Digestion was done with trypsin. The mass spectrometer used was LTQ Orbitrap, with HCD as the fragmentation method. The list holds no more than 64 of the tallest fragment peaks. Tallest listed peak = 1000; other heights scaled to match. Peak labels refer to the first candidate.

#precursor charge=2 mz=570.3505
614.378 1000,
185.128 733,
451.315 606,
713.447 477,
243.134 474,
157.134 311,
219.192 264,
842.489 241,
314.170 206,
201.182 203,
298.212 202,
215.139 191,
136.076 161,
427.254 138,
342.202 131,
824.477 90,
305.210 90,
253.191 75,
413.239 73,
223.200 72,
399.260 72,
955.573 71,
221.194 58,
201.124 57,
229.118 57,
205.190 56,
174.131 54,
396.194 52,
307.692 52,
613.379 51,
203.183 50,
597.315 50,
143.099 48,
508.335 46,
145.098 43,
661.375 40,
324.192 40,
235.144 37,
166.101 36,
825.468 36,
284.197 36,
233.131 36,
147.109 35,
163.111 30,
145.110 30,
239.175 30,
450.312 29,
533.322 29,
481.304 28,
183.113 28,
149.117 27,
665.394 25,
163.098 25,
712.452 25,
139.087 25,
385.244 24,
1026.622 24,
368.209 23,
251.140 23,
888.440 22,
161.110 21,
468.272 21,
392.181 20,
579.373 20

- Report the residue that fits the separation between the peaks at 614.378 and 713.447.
  They sit 99.069 apart, and that matches valine (V) (residue mass 99.068).

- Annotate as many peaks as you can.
    451.315 y1 +K(itraq8)
  614.378 y2 +Y
  713.447 y3 +V
  842.489 y4 +E
  955.573 y5 +L
  1026.622 y6 +A
  185.128 b2 +LA
  298.212 b3 +L
  427.254 b4 +E
  824.477 y4-H2O
  825.468 y4-NH3
  413.239 y4-NH3++
  157.134 a2
  399.260 a4
  201.124 int EV-CO
  215.139 int LE-CO
  229.118 int EV
  243.134 int LE
  314.170 int ALE
  324.192 int LEV-H2O
  342.202 int LEV
  392.181 int EVY
  136.076 imm Y
  305.210 intact tag

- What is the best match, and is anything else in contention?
  LALEVYK(itraq8)
ID confidence: 99%

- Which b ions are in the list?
  b2, b3 and b4.

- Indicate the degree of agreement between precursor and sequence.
  m/z (calc) = 570.3525; error = -3.5 ppm.

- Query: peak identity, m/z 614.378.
  The ion y2 gives the peak at m/z 614.378; it corresponds to the last 2 residues (YK), charge 1+.

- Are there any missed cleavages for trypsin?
  Count: 0.